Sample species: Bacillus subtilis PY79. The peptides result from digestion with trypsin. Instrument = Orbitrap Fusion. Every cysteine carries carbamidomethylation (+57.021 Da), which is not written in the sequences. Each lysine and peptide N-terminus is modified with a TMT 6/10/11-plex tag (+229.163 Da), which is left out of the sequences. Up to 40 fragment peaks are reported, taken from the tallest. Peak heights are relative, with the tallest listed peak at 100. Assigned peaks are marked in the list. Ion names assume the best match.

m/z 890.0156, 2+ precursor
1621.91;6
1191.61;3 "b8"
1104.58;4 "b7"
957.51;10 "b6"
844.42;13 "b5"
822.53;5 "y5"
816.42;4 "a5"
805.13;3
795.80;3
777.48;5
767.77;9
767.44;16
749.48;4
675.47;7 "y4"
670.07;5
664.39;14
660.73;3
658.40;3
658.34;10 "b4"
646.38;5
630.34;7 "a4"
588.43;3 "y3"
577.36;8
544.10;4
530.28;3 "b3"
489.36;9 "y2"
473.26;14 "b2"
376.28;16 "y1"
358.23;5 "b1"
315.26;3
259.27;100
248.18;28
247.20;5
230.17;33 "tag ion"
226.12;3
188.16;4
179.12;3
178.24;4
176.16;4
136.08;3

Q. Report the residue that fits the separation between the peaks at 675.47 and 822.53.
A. Gap of 147.06 observed, consistent with residue mass 147.07 for phenylalanine (F).

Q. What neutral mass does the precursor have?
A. Computed: 1778.017 Da. Method: (m/z − 1.00728) × 2.

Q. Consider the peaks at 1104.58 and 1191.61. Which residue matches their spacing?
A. The distance between the peaks is 87.03, which fits the residue mass of serine (S), 87.03.

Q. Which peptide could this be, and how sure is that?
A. QDGQWLFSVLK, probability 0.99

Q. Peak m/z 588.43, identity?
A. The ion y3 gives the peak at m/z 588.43; it corresponds to the last 3 residues (VLK), charge 1+.

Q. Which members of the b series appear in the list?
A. b1, b2, b3, b4, b5, b6, b7 and b8.

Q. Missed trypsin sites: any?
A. It has none.